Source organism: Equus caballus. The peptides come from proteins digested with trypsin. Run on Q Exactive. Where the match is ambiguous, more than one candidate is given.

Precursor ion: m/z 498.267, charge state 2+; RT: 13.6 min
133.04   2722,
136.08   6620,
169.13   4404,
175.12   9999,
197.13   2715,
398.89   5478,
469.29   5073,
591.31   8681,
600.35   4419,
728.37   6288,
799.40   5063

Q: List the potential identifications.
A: VPAHTESVR
Match confidence: 0.99
Other candidates: none close

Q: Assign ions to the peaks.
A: 175.12 y1 +R, 591.31 y5, 728.37 y6 +H, 799.40 y7 +A, 197.13 b2 +VP, 169.13 a2

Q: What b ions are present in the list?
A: b2.

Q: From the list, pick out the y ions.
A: y1, y5, y6 and y7.

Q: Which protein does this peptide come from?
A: Vasodilator-stimulated phosphoprotein (VASP, F6VZY5), residues 304 to 312.